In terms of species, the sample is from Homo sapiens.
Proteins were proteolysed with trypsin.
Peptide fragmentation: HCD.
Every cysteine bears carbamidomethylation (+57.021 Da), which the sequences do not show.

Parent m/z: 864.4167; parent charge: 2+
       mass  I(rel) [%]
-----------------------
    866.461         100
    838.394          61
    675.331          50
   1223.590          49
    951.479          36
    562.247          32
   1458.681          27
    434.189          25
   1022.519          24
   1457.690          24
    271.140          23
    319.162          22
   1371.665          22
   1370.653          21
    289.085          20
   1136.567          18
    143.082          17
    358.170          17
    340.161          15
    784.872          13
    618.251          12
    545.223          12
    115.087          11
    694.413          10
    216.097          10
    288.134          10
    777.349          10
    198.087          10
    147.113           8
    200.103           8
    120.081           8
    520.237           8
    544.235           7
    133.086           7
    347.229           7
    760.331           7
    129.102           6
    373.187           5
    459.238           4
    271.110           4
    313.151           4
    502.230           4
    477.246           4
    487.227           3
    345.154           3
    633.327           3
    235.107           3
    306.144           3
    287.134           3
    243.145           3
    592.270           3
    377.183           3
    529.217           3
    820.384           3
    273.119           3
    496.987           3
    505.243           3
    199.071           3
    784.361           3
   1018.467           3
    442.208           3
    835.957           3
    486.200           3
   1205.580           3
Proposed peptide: AAQSFSNALYLQDGDK 99%
Modified residues: none
Formula: C75H114N20O27
Theoretical neutral mass: 1726.8162 Da
Intensity explained: 74%
Organism: Homo sapiens
Measured neutral mass: 1726.819 Da
Assignments: y1 at 147.113; y3 at 319.162; y4 at 434.189; y5 at 562.247; y6 at 675.331; y7 at 838.394; y8 at 951.479; y9 at 1022.519; y10 at 1136.567; y11 at 1223.590; y12 at 1370.653; y13 at 1457.690; b2 at 143.082; b3 at 271.140; b4 at 358.170; b5 at 505.243; b6 at 592.270; b8 at 777.349; y1-H2O at 129.102; y5-H2O at 544.235; y5-NH3 at 545.223; y7-H2O at 820.384; y11-H2O at 1205.580; y14-NH3(2+) at 784.872; b4-H2O at 340.161; b5-H2O at 487.227; b8-NH3 at 760.331; a2 at 115.087; a3 at 243.145; a5 at 477.246; int QS-H2O at 198.087; int AQ at 200.103; int QS at 216.097; int SF at 235.107; int SNA at 273.119; int AQS at 287.134; int YLQD at 520.237; immonium F at 120.081; y12 iso1 at 1371.665; y13 iso1 at 1458.681